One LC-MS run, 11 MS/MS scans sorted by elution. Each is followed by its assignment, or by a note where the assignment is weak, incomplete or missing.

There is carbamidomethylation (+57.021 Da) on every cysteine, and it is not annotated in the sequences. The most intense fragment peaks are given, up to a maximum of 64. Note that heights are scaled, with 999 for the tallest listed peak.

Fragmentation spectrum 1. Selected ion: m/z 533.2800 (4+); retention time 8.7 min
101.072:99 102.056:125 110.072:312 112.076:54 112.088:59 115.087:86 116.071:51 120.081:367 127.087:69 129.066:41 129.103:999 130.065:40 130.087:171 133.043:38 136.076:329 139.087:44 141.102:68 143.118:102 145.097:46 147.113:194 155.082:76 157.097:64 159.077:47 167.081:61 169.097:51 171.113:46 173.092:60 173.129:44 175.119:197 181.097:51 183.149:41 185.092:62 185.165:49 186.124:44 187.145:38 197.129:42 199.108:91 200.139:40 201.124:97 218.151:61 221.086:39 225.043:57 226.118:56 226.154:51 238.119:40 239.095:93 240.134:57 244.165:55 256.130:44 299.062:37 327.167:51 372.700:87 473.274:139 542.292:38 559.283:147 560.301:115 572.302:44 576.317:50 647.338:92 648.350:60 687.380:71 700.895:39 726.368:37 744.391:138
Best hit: SRVTDKVLTANSNPSSPSAAK, probability 0.90
PTMs: none | Source protein: MRG/MORF4L-binding protein (MRGBP, Q9NV56) | Residues: 180-200 | Taxon: Homo sapiens
Annotation:
112.09	immonium R-NH3
129.10	y1-H2O
130.09	y1-NH3
145.10	y3++
147.11	y1
200.14	y2-H2O
201.12	y2-NH3
218.15	y2
238.12	PSA-H2O internal
256.13	PSA internal
327.17	PSAA internal
372.70	y8++
473.27	y5
542.29	y6-H2O
559.28	b5
560.30	y6
647.34	y7
687.38	b6
744.39	y8

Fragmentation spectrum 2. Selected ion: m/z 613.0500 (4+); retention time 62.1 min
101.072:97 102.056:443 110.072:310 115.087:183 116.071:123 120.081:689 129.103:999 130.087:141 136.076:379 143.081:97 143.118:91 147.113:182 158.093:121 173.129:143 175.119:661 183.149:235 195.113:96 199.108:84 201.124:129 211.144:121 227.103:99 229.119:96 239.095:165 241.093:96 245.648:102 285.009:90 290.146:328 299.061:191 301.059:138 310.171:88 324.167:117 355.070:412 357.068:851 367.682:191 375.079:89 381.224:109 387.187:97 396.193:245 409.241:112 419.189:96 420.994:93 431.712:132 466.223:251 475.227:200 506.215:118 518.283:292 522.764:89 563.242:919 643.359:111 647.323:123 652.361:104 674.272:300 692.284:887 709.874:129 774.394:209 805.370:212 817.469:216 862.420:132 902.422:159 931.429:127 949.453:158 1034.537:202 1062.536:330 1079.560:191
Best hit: [-17.0265]-QIRHESGASIKIDEPLEGSEDR, probability 0.90
PTMs: cyclisation to pyroglutamate on the N-terminus | Source protein: Heterogeneous nuclear ribonucleoprotein K (HNRNPK, P61978) | Residues: 412-433 | Taxon: Homo sapiens
Annotation:
101.07	immonium Q
102.06	immonium E
110.07	immonium H
158.09	y1-NH3
173.13	SI-CO internal
175.12	y1
183.15	PL-CO internal
199.11	EP-CO internal
201.12	SI internal
211.14	PL internal
227.10	EP internal
229.12	ID internal
290.15	y2
324.17	b5++
367.68	b6++
381.22	b3
387.19	b7-H2O++
396.19	b7++
419.19	y3
431.71	b8++
466.22	b9-H2O++
475.23	b9++
506.22	y4
518.28	b4
522.76	b10-H2O++
563.24	y5
643.36	b12-H2O++
647.32	b5
652.36	b12++
674.27	y6-H2O
692.28	y6
709.87	b13++
774.39	b14++
805.37	y7
862.42	b8
902.42	y8
949.45	b9
1034.54	a10
1062.54	b10

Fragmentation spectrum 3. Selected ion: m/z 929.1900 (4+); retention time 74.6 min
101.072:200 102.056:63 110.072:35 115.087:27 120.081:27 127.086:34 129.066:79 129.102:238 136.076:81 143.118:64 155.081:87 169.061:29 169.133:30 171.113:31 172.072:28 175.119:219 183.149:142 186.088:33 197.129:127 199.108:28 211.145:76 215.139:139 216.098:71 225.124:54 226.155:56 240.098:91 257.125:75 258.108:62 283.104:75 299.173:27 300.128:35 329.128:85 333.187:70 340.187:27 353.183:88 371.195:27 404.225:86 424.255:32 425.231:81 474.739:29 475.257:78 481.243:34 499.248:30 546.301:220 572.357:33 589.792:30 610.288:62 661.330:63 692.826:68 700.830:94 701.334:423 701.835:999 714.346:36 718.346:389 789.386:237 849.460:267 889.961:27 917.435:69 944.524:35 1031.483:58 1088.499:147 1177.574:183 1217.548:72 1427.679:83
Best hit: EIQQELSSGRNEGQLNGETNTPIEGNQAGDAAASAR with an M+1 precursor, probability 0.65 or EIQQELSSGRNEGQLN[+0.9840]GETNTPIEGNQAGDAAASAR, probability 0.15
Annotation (best match):
101.07	immonium Q
102.06	a1
129.07	AG internal
171.11	TP-CO internal
172.07	NG internal
175.12	y1
183.15	PI-CO internal
186.09	GQ internal
199.11	TP internal
211.15	PI internal
215.14	a2
216.10	TN internal
225.12	b2-H2O
240.10	QE-H2O internal
257.13	QQ internal
258.11	QE internal
299.17	GQL internal
300.13	GNQ internal
333.19	y3
340.19	PIE internal
353.18	b3-H2O
371.20	b3
404.23	y4
475.26	y5
481.24	b4-H2O
499.25	b4
546.30	y6
610.29	b5-H2O
661.33	y7
701.33	y8-NH3
714.35	y15++
718.35	y8
789.39	y9
917.44	y10
1031.48	y11
1088.50	y12
1217.55	y13
1427.68	y15

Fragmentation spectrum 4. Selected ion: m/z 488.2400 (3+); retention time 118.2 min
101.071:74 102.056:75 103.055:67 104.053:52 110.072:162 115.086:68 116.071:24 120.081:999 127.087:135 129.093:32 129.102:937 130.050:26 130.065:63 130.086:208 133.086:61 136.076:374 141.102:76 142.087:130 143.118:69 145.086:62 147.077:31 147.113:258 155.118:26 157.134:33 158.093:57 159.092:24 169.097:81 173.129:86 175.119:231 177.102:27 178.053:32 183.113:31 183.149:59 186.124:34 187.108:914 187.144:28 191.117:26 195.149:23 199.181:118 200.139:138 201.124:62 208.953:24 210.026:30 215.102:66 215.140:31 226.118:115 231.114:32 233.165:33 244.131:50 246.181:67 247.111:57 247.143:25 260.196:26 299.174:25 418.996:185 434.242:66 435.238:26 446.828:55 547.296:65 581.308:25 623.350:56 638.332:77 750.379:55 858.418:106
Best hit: DVFN[+0.9840]KGYGFGMVK, probability 0.98
PTMs: deamidation on N4 | Source protein: Non-selective voltage-gated ion channel VDAC3 (VDAC3, Q9Y277) | Residues: 16-28 | Taxon: Homo sapiens
Annotation:
104.05	immonium M
120.08	immonium F
129.10	y1-H2O
130.09	y1-NH3
136.08	immonium Y
147.11	y1
186.12	KG internal
187.11	a2
215.10	b2
231.11	MV internal
244.13	N[+0.9840]K internal
246.18	y2
247.14	VF internal
434.24	y4
581.31	y5
638.33	y6
858.42	y8

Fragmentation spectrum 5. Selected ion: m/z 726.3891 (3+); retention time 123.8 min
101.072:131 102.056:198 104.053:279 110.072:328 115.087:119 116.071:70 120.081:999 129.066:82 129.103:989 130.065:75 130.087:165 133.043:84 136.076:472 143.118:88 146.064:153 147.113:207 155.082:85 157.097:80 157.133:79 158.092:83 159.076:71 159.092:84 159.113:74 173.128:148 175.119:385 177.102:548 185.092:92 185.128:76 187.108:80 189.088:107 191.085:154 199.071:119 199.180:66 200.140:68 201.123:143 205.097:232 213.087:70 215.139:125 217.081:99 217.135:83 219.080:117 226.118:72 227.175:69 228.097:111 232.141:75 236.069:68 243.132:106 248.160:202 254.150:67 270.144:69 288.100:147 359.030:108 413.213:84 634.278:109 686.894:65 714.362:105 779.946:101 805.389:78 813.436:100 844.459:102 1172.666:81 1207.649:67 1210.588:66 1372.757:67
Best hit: MSSALESVTVSDRPLGVSITK, probability 0.90
PTMs: none | Source protein: Cyclic AMP-dependent transcription factor ATF-3 (ATF3, P18847) | Residues: 58-78 | Taxon: Homo sapiens
Annotation:
102.06	immonium E
104.05	immonium M
116.07	y2-NH3++
129.10	y1-H2O
130.09	y1-NH3
147.11	y1
191.09	a2
219.08	b2
248.16	y2
288.10	b3-H2O
686.89	y13++
779.95	y15++
844.46	y16++
1172.67	y11

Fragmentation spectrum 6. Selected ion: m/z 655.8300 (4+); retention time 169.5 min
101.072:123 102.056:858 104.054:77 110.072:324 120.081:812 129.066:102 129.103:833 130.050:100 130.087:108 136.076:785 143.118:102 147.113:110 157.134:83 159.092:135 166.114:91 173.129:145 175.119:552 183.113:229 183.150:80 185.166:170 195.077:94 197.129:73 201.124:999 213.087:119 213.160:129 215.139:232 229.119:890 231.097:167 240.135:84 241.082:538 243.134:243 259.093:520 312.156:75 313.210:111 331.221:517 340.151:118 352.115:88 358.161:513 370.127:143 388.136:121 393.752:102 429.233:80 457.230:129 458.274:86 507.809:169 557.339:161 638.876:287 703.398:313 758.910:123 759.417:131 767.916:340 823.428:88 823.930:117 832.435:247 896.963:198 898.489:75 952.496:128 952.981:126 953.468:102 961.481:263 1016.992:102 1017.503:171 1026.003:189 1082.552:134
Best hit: VEEVLEEEEEEYVVEKVLDRR, probability 0.99
PTMs: none | Source protein: Chromobox protein homolog 1 (CBX1, P83916) | Residues: 10-30 | Taxon: Homo sapiens
Annotation:
102.06	immonium E
136.08	immonium Y
166.11	y2++
175.12	y1
185.17	VL-CO internal
201.12	a2
213.16	VL internal
215.14	LE-CO internal
229.12	b2
231.10	EE-CO internal
241.08	EE-H2O internal
243.13	LE internal
259.09	EE internal
313.21	y2-H2O
331.22	y2
340.15	b3-H2O
358.16	b3
370.13	EEE-H2O internal
388.14	EEE internal
393.75	y6++
429.23	a4
457.23	b4
458.27	y7++
507.81	y8++
557.34	y9++
638.88	y10++
703.40	y11++
758.91	y12-H2O++
759.42	y12-H2O++ isotope
767.92	y12++
823.43	y13-H2O++
823.93	y13-NH3++
832.44	y13++
896.96	y14++
961.48	y15++
1016.99	y16-H2O++
1017.50	y16-NH3++
1026.00	y16++
1082.55	y17++

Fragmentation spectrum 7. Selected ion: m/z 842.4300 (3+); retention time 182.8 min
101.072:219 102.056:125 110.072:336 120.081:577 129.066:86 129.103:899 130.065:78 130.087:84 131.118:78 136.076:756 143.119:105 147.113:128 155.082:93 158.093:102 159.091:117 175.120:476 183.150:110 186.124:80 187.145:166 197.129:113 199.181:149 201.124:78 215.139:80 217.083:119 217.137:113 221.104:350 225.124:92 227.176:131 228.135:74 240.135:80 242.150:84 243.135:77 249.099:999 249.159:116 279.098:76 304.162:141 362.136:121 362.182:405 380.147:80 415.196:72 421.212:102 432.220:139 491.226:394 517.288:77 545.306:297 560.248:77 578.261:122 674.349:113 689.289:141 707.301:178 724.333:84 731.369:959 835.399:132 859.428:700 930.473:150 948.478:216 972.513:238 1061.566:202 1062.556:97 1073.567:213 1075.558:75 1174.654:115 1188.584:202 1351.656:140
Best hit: [-17.0265]-QHLESEKLLLYDTLQGELQER, probability 0.90
PTMs: cyclisation to pyroglutamate on the N-terminus | Source protein: Breast cancer metastasis-suppressor 1 (BRMS1, Q9HCU9) | Residues: 143-163 | Taxon: Homo sapiens
Annotation:
101.07	immonium Q
102.06	immonium E
110.07	immonium H
136.08	immonium Y
158.09	y1-NH3
175.12	y1
187.15	TL-CO internal
197.13	TL-H2O internal
199.18	LL-CO internal
215.14	TL internal
217.08	ES internal
221.10	a2
225.12	LE-H2O internal
227.18	LL internal
242.15	LQ internal
243.14	LE internal
249.10	b2
279.10	YD internal
304.16	y2
362.14	YDT-H2O internal
362.18	b3
380.15	YDT internal
415.20	y3-NH3
421.21	y7-H2O++
432.22	y3
491.23	b4
545.31	y4
560.25	b5-H2O
578.26	b5
674.35	y5
689.29	b6-H2O
707.30	b6
731.37	y6
835.40	b7
859.43	y7
930.47	b8-H2O
948.48	b8
972.51	y8
1061.57	b9
1073.57	y9
1174.65	b10
1188.58	y10
1351.66	y11

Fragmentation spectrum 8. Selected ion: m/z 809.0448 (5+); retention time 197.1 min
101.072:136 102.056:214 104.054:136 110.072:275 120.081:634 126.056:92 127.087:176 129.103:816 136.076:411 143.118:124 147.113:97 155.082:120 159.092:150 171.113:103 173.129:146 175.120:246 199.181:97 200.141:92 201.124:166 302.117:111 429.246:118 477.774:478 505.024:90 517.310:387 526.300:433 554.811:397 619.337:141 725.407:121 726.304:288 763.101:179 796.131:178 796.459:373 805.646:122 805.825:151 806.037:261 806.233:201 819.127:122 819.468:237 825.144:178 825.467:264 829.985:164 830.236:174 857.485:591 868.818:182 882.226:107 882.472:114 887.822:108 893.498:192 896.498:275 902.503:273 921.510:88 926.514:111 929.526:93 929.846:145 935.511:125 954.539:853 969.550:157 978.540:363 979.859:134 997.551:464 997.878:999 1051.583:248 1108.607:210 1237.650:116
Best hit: [-17.0265]-QAEREEKRVLGLVLLRGENLVSMTVEGPPPKDTGIAR, probability 0.90
PTMs: cyclisation to pyroglutamate on the N-terminus | Source protein: Small nuclear ribonucleoprotein-associated proteins B and B' (SNRPB, P14678) | Residues: 58-94 | Taxon: Homo sapiens
Annotation:
101.07	immonium Q
102.06	immonium E
104.05	immonium M
143.12	LG-CO internal
155.08	a2
171.11	LG internal
173.13	TV-CO internal
175.12	y1
201.12	TV internal
429.25	y8++
477.77	y9++
517.31	y5
526.30	y10++
554.81	y11++
619.34	y12++
725.41	b19+++
726.30	b6
763.10	b20+++
796.13	b21+++
796.46	b21+++ isotope
805.65	precursor-NH3^5
825.14	b22+++
857.49	y8
868.82	b23+++
902.50	b24+++
921.51	y26+++
935.51	b25+++
954.54	y9
978.54	b26+++
997.55	b27+++
997.88	b27+++ isotope
1051.58	y10
1108.61	y11
1237.65	y12

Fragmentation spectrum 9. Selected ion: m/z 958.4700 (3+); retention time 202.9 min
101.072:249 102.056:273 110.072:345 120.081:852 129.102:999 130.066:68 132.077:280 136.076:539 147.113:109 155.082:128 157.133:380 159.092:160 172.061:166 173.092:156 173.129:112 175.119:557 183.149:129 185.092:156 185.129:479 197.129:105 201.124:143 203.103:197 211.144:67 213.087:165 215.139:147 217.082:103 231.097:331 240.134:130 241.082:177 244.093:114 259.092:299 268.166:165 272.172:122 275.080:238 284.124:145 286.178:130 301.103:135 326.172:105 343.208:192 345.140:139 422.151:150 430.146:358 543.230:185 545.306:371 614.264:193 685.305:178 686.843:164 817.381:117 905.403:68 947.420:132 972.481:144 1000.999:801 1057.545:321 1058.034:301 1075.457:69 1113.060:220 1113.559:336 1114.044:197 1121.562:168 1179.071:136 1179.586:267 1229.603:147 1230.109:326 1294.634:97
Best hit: IATETDQ[+0.9840]IGSEIIEELGEQRDQLER, probability 0.80 or IATETDQIGSEIIEELGEQRDQLER with an M+1 precursor, probability 0.10
A deamidated peptide is hard to tell from a heavier isotope of the unmodified one.
Source protein: Vesicle transport through interaction with t-SNAREs homolog 1B (VTI1B, Q9UEU0) | Residues: 152-176 | Taxon: Homo sapiens
Annotation (best match):
101.07	immonium Q
102.06	immonium E
157.13	a2
175.12	y1
185.13	b2
268.17	b3-H2O
286.18	b3
545.31	y4
686.84	y11++
972.48	y16++
1001.00	y17++
1057.55	y18++
1113.06	y19-H2O++
1113.56	y19-NH3++
1179.59	y20++
1230.11	y21++
1294.63	y22++

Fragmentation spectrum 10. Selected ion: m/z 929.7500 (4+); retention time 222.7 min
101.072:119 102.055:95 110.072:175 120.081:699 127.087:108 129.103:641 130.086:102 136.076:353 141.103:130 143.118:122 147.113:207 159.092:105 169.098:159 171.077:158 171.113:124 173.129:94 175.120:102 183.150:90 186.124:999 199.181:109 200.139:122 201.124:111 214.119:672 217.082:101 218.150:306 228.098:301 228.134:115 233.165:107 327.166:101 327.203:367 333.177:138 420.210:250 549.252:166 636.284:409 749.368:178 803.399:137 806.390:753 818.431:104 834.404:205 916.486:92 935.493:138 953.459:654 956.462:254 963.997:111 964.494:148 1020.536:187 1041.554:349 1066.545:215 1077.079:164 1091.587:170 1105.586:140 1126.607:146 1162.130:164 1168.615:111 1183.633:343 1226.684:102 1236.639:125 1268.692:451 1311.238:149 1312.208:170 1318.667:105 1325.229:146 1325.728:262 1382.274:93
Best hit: NVIISSAAERPLEIRGPYDVANLGLLFGLSESDAK with an M+1 precursor, probability 0.90
PTMs: none | Source protein: Ribonuclease P protein subunit p30 (RPP30, P78346) | Residues: 184-218 | Taxon: Homo sapiens
Annotation:
102.06	immonium E
120.08	immonium F
129.10	y1-H2O
130.09	y1-NH3
136.08	immonium Y
143.12	VA-CO internal
147.11	y1
171.11	VA internal
186.12	a2
200.14	y2-H2O
201.12	y2-NH3
214.12	b2
217.08	SE internal
218.15	y2
228.13	NL internal
327.20	b3
333.18	y3
420.21	y4
549.25	y5
636.28	y6
749.37	y7
806.39	y8
953.46	y9
1066.55	y10
1126.61	b21++
1183.63	b22++
1236.64	y12
1268.69	b24++
1325.23	b25++
1325.73	b25++ isotope

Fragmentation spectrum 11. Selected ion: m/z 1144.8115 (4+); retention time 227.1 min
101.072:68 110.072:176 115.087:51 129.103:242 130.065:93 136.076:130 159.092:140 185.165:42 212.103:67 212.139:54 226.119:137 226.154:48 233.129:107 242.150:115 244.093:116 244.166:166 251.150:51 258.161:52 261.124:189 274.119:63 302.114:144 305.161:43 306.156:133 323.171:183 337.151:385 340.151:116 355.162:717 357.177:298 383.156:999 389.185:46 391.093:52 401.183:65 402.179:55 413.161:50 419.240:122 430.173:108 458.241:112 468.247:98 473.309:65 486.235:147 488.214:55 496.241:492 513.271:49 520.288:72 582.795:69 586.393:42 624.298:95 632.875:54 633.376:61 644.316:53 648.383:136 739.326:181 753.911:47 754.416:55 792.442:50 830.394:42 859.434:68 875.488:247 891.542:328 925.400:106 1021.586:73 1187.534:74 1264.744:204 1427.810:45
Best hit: [-17.0265]-QDGVLQDWVIDDCIGNWWRPNFEPPQYPYIPAHITKPK, probability 0.90
PTMs: cyclisation to pyroglutamate on the N-terminus | Source protein: Cleavage and polyadenylation specificity factor subunit 5 (NUDT21, O43809) | Residues: 132-169 | Taxon: Homo sapiens
Annotation:
101.07	immonium Q
110.07	immonium H
129.10	y1-H2O
136.08	immonium Y
159.09	immonium W
226.15	y2-H2O
244.17	y2
306.16	PAH internal
323.17	PPQ internal
355.16	a4
357.18	LQD internal
383.16	b4
389.19	PQY internal
391.09	DDC internal
401.18	DWV internal
419.24	IPAH internal
430.17	QDW internal
468.25	a5
473.31	y4
486.24	PPQY internal
488.21	PNFE internal
496.24	b5
520.29	PAHIT internal
586.39	y5
624.30	b6
632.88	y11++
633.38	y11++ isotope
648.38	PAHITK internal
739.33	b7
875.49	y15++
891.54	y8
925.40	b8
1264.74	y11
1427.81	y12

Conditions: In terms of species, the sample is from Homo sapiens. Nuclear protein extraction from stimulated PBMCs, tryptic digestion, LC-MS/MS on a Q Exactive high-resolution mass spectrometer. For digestion, trypsin was used. Fragmentation: HCD.